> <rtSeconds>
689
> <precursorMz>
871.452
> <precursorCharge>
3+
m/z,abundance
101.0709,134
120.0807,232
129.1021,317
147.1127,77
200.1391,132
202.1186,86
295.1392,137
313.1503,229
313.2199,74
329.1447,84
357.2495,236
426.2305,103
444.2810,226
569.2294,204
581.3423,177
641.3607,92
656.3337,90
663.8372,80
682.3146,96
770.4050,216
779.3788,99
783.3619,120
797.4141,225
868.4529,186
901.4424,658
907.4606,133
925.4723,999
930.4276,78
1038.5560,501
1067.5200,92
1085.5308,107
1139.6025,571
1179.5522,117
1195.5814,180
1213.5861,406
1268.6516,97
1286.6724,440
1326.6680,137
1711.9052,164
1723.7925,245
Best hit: AKLEAQEMPSQLFTLGASEHSPLK (prob. 99%)
Modifications: none; Formula: C115H186N30O37S; Monoisotopic mass: 2611.3316 Da; Share of listed intensity explained: 87%; Cleavages seen: 17 of 23; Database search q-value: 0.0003; Order taken from the database: A1-K2, E4-Q6, P9-S10, S18-E19, P22-L23
What each peak is:
ion	m/z
y1+	147.1127
y3+	357.2495
y4+	444.2810
y5+	581.3423
y7+	797.4141
y8+	868.4529
y9+	925.4723
y10+	1038.5560
y11+	1139.6025
y12+	1286.6724
y16+	1711.9052
b2+	200.1391
b3+	313.2199
b6+	641.3607
b7+	770.4050
b8+	901.4424
b10+	1085.5308
b11+	1213.5861
b12+	1326.6680
b12++	663.8372
y1-H2O+	129.1021
y9-H2O+	907.4606
y12-H2O+	1268.6516
b10-H2O+	1067.5200
b11-H2O+	1195.5814
b14-NH3++	779.3788
internal-PSQ-H2O	295.1392
internal-PSQ	313.1503
internal-EAQ	329.1447
immonium Q	101.0709
immonium F	120.0807

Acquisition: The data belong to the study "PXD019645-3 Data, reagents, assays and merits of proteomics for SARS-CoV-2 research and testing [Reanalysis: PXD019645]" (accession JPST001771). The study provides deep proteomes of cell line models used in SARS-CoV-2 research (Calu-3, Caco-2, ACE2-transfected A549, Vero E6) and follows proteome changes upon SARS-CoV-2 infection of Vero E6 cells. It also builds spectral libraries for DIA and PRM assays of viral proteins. Cell lysates digested, peptides fractionated into many fractions (possibly stable isotope labelled), analysed by LC-MS/MS on an Orbitrap Fusion Lumos; reanalysed with MaxQuant. Sample conditions: material: cells. Digestion protease: trypsin. The data come from Orbitrap Fusion Lumos.